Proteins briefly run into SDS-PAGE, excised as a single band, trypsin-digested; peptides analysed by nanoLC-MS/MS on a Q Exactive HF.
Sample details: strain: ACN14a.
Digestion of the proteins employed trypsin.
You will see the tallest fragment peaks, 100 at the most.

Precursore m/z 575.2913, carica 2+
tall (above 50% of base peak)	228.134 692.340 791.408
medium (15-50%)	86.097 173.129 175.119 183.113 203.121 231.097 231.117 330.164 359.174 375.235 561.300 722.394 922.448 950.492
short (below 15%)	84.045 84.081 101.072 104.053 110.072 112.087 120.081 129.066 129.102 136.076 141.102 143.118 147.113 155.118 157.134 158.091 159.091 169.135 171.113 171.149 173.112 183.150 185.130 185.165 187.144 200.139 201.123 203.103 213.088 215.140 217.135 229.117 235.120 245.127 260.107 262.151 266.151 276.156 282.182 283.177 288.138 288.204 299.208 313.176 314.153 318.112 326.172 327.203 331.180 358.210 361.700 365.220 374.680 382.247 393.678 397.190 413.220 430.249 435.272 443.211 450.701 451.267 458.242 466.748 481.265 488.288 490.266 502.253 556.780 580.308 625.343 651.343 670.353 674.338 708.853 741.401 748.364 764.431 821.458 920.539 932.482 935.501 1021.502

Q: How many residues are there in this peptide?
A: A total of 11 residues.

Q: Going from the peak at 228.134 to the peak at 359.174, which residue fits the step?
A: Measured gap 131.040 versus residue mass 131.040: a match to methionine (M).

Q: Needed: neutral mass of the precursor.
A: 1148.568 Da, which is the difference m/z − 1.00728 multiplied by 2.

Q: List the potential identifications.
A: GAVMVMADLSR
Confidence: 99%
Competing matches: -

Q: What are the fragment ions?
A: 175.119 [y1]; 262.151 [y2]; 375.235 [y3]; 490.266 [y4]; 561.300 [y5]; 692.340 [y6]; 791.408 [y7]; 922.448 [y8]; 129.066 [b2]; 228.134 [b3]; 359.174 [b4]; 458.242 [b5]; 158.091 [y1-17]; 245.127 [y2-17]; 358.210 [y3-17]; 502.253 [y9-18(2+)]; 101.072 [a2]; 200.139 [a3]; 331.180 [a4]; 430.249 [a5]; 143.118 [internal AV-28]; 171.113 [internal AV]; 203.121 [internal VM-28]; 229.117 [internal DL]; 231.117 [internal VM]; 318.112 [internal MAD]; 86.097 [immonium L/I]; 104.053 [immonium M]; 112.087 [immonium R-17]
Likely co-fragmented peptide: TVEGLAELYR, 2+, precursor 575.81. Ions: 201.123 [b2]; 330.164 [b3]; 451.267 [y3]; 580.308 [y4]; 651.343 [y5]; 764.431 [y6]; 950.492 [y8]